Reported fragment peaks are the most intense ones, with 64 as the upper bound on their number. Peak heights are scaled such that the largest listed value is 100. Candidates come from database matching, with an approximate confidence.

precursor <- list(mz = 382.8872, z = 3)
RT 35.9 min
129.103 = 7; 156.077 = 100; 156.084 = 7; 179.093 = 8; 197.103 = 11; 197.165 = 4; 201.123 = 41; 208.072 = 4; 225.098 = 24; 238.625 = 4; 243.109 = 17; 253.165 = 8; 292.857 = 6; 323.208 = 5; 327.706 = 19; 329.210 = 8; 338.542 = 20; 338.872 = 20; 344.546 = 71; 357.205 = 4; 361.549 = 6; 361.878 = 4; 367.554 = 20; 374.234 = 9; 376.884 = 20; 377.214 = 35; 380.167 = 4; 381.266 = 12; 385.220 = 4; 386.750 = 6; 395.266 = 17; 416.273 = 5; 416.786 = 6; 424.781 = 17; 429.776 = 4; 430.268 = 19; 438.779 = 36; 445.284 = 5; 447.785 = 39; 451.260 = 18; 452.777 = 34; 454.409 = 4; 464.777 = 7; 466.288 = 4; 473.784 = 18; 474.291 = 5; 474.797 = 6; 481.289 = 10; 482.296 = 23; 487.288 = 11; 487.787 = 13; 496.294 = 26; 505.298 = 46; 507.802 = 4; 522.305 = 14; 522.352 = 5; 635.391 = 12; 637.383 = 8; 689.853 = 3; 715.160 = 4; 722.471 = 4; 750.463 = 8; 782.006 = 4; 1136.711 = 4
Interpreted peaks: 156.077 -> y1; 243.109 -> y2; 380.167 -> y3; 344.546 -> y8³⁺; 385.220 -> b3; 327.706 -> b5²⁺; 452.777 -> b7²⁺; 496.294 -> b8²⁺; 225.098 -> y2-H2O; 451.260 -> y7-NH3²⁺; 507.802 -> y8-NH3²⁺; 637.383 -> b5-NH3; 750.463 -> b6-NH3; 487.288 -> b8-H2O²⁺; 201.123 -> a2; 376.884 -> p-H2O³⁺; 377.214 -> p-NH3³⁺; 487.787 -> b8-H2O²⁺ 13C
Ranked matches:
#1 DLRLRLHSH, 0.99
Calculated mass: 1145.6418 Da
Precursor mass error: -1.7 ppm
Matched intensity: 48%
Backbone bonds with an ion: 6 of 8
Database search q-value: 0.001
Precursor neutral mass: 1145.640 Da

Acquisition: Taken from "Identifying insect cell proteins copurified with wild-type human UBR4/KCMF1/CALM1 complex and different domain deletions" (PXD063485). Taxonomy: Trichoplusia ni. Recorded for this sample: strain: High Five cells; material: purified recombinant human UBR4/KCMF1/CALM1 complex with copurified insect proteins; extract: HisTrap affinity and size-exclusion purification. Enzyme used for proteolysis: Asp-N. The instrument was Orbitrap Exploris 480, and the fragmentation method was HCD.